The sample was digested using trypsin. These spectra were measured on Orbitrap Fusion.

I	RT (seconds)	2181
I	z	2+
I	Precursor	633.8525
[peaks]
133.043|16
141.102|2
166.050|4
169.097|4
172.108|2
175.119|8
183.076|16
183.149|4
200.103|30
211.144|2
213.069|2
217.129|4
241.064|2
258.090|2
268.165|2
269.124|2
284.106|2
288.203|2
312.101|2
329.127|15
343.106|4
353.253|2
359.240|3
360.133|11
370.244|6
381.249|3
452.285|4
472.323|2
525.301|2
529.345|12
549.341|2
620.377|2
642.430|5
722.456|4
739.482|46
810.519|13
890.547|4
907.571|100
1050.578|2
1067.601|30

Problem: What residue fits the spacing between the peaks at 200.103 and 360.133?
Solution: The match is cysteine (C) with carbamidomethylation: gap 160.030, residue mass 160.031.

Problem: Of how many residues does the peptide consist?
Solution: 12 residues long.

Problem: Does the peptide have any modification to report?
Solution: Yes, specifically carbamidomethylation on C3.

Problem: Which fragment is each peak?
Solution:
- 175.119: y1
- 288.203: y2
- 359.240: y3
- 472.323: y4
- 529.345: y5
- 642.430: y6
- 739.482: y7
- 370.244: y7(2+)
- 810.519: y8
- 907.571: y9
- 1067.601: y10
- 200.103: b2
- 360.133: b3
- 722.456: y7-NH3
- 890.547: y9-NH3
- 1050.578: y10-NH3
- 183.076: b2-NH3
- 343.106: b3-NH3
- 172.108: a2
- 141.102: PA-CO internal
- 169.097: PA internal
- 183.149: PI-CO internal
- 211.144: PI internal
- 258.090: C(+57.02)P internal
- 268.165: PIG internal
- 329.127: C(+57.02)PA internal
- 381.249: PIGL internal
- 452.285: PIGLA internal
- 549.341: PAPIGL internal
- 133.043: C(cam) immonium

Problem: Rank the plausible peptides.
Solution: AQC(+57.02)PAPIGLALR, probability 0.99